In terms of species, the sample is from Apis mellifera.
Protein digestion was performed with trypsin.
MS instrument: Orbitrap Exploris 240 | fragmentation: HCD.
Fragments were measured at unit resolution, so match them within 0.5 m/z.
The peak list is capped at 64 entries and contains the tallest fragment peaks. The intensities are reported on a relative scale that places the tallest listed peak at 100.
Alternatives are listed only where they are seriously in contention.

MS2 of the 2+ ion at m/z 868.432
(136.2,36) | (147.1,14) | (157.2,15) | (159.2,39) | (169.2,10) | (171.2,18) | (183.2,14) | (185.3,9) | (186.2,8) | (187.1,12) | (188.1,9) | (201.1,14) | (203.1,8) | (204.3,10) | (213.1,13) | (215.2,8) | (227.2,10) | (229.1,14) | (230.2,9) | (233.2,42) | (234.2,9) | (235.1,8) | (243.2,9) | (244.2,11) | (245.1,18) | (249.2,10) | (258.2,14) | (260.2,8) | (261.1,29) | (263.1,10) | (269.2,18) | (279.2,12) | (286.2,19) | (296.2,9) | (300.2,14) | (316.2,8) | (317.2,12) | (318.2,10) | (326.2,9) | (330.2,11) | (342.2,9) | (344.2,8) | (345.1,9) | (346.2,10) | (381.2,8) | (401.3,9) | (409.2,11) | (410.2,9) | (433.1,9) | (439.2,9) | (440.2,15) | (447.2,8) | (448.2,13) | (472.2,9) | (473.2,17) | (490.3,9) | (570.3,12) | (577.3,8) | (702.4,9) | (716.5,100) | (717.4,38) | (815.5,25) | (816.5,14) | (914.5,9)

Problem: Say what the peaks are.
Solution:
147.1 → y1
260.2 → y2
317.2 → y3
448.2 → y4
716.5 → y7
815.5 → y8
914.5 → y9
261.1 → b2
300.2 → y3-NH3
330.2 → b3-H2O
233.2 → a2
243.2 → y2-NH3 or b2-H2O
717.4 → y7 M+1
816.5 → y8 M+1

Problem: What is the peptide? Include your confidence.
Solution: FLSTEDEVVPGNMGLK (secure)

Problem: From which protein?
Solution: Carboxylic ester hydrolase (Jhe, Q76LA5), residues 165 to 180 (shared; other genes: 1).